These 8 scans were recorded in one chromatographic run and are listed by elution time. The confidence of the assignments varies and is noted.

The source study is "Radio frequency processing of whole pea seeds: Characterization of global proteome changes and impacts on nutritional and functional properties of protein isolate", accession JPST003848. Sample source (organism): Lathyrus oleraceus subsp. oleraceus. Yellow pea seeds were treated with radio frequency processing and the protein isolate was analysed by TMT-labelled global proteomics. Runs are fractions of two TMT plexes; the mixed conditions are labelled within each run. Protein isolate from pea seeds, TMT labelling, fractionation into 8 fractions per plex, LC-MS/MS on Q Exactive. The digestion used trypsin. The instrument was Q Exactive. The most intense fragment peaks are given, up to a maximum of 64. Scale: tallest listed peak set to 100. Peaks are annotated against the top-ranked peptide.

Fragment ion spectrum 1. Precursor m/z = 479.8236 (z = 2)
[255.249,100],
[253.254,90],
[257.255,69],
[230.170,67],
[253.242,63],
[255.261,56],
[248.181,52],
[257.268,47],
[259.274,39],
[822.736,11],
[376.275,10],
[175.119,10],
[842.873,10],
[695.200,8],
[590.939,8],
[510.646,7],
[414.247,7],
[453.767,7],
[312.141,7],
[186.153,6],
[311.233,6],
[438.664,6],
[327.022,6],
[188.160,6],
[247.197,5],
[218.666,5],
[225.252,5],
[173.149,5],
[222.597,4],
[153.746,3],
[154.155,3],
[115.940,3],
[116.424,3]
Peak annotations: no ion series assigned
Peptide candidates: unidentified

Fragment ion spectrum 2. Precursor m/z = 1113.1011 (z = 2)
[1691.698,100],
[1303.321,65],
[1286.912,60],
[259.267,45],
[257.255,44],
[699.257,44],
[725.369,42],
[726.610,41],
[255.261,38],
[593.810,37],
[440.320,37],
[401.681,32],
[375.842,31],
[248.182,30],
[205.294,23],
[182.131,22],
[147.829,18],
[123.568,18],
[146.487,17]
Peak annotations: no ion series assigned
Peptide candidates: no confident match

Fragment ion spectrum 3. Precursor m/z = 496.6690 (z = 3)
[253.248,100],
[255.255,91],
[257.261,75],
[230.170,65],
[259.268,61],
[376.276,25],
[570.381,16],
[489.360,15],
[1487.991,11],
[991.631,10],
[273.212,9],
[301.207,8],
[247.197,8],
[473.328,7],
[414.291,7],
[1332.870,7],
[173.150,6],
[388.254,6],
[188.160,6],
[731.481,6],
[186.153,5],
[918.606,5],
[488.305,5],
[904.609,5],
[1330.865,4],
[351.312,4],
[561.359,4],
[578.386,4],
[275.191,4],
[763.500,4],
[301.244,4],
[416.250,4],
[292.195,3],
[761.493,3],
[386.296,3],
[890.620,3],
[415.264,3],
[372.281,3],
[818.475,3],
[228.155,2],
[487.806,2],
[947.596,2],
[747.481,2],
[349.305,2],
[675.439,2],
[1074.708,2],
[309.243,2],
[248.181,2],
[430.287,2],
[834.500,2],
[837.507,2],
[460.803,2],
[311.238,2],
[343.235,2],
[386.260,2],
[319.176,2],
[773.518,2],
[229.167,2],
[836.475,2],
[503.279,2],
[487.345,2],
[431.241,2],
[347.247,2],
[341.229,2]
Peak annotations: 230.170: whole tag; 273.212: a1; 301.207: b1; 376.276: y1; 386.296: a2; 414.291: b2; 473.328: y2; 561.359: b3; 570.381: y3; 1074.708: y5; 1487.991: precursor
Peptide candidates:
#1 [TMT6plex]-AIFK[TMT6plex]PPK[TMT6plex] - 90%
Mods: a TMT 6/10/11-plex tag on the N-terminus, a TMT 6/10/11-plex tag on K4 and a TMT 6/10/11-plex tag on K7
Chemical formula: C64[13C]12H125N12[15N]3O14
Theoretical neutral mass: 1486.9844 Da
Backbone bonds with an ion: 6 of 6
Stretches of unproven order: none

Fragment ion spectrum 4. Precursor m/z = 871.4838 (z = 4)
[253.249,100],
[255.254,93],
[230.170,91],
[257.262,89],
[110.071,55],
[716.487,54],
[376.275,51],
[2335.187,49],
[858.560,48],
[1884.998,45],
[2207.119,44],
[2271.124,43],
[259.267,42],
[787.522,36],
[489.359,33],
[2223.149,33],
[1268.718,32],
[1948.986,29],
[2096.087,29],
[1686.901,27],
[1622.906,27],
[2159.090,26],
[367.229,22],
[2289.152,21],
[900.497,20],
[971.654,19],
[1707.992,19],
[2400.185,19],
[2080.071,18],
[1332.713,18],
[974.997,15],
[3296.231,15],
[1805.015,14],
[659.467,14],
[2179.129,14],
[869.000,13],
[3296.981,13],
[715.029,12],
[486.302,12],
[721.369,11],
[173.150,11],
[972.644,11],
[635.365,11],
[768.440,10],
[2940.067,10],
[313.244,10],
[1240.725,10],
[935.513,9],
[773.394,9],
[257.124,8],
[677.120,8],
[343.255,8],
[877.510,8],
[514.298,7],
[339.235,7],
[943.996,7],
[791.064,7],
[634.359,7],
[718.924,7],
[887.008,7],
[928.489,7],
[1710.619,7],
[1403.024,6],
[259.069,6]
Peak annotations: 110.071: immonium H; 230.170: whole tag; 257.124: int(AAGG); 339.235: a1; 367.229: b1; 376.275: y1; 486.302: a2; 489.359: y2; 514.298: b2; 659.467: y4; 715.029: b15^3; 716.487: y5; 787.522: y6; 858.560: y7; 900.497: b12^2; 971.654: y8; 974.997: b13^2; 1268.718: b7-CH4SO; 1332.713: b7; 1622.906: b11-CH4SO; 1686.901: b11; 1884.998: b13-CH4SO; 1948.986: b13; 2207.119: b16-CH4SO; 2271.124: b16; 2335.187: b17-CH4SO
Peptide candidates:
#1 [+229.1629]-HFM[+15.9949]EANK[+229.1629]PVASIC[+45.9877]HGQQILAAGGLLK[+229.1629] - 90%

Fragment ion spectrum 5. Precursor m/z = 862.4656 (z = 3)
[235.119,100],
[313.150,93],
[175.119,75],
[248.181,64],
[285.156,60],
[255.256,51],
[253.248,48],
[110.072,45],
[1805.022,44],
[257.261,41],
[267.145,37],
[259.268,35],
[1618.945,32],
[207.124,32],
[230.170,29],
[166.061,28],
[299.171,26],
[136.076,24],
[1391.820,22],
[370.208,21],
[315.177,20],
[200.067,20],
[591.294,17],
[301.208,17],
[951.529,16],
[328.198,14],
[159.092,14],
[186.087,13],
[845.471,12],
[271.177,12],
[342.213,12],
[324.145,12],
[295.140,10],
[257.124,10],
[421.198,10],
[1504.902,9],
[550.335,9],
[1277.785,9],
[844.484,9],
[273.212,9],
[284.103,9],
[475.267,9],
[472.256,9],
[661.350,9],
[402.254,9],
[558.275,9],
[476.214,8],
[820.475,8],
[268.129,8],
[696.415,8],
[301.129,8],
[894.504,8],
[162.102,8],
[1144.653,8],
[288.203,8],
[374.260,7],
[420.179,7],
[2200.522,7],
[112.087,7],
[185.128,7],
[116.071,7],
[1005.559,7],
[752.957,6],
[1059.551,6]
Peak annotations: no ion series assigned
Peptide candidates: unidentified

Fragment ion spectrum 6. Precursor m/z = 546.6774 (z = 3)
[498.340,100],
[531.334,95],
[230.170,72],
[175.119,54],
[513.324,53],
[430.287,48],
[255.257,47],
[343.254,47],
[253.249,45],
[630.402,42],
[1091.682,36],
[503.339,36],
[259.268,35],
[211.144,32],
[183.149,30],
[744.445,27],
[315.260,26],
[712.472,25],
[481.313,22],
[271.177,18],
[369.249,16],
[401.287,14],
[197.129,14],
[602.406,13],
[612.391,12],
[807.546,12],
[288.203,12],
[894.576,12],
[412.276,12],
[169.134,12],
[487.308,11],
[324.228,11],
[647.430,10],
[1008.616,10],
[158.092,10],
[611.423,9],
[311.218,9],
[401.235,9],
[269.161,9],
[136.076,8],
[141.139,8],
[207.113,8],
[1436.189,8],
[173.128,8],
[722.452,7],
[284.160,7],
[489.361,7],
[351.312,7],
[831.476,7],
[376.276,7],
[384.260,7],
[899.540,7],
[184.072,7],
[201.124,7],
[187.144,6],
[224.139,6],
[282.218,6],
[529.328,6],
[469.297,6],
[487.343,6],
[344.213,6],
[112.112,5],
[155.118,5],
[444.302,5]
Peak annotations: no ion series assigned
Peptide candidates: no confident match

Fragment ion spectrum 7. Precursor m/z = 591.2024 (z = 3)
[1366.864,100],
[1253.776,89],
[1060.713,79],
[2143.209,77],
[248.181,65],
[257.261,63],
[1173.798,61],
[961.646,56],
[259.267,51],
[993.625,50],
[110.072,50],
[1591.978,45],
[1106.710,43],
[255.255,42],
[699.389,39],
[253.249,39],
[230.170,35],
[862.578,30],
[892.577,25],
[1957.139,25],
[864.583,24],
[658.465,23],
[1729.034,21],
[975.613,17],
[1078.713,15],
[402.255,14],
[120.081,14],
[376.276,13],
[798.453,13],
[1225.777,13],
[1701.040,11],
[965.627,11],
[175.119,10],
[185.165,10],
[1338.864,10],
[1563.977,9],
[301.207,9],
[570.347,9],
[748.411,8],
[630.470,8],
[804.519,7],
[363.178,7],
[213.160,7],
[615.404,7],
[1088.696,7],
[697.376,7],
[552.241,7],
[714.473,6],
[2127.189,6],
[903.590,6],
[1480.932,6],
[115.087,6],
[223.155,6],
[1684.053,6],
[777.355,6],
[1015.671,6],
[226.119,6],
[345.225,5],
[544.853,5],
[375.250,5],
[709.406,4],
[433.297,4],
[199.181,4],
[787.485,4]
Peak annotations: no ion series assigned
Peptide candidates: no peptide assigned

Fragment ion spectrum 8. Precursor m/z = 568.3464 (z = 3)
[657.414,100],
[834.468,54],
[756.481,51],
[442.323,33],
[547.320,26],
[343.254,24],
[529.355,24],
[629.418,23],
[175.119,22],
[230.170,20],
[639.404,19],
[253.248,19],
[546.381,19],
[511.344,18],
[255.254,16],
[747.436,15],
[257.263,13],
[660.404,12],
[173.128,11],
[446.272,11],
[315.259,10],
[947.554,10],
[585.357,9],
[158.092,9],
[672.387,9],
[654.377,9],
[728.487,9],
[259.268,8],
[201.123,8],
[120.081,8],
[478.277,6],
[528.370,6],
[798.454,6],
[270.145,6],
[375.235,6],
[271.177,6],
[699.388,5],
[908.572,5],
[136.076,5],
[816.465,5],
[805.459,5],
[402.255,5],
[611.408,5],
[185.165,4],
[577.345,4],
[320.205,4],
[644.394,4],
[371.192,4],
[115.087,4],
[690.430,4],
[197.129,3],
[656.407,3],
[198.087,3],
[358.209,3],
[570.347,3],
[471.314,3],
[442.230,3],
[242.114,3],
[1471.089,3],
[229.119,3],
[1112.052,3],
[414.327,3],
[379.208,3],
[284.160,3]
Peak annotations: 158.092: y1-NH3; 173.128: int(IS-CO); 175.119: y1; 201.123: int(IS); 230.170: whole tag; 271.177: y2-NH3; 315.259: a1; 343.254: b1; 358.209: y3-NH3; 375.235: y3; 414.327: a2; 442.323: b2; 446.272: y4; 511.344: b3-H2O; 529.355: b3; 547.320: y5; 629.418: a4; 639.404: b4-H2O; 657.414: b4; 660.404: y6; 728.487: a5; 747.436: y7; 756.481: b5; 816.465: y8-H2O; 834.468: y8; 947.554: y9
Peptide candidates:
#1 [TMT6plex]-LVSQVISSLTASLR - 99%
Mods: a TMT 6/10/11-plex tag on the N-terminus
Chemical formula: C72[13C]4H136N19[15N]O23
Theoretical neutral mass: 1702.0192 Da
Backbone bonds with an ion: 12 of 13
Stretches of unproven order: S12-L13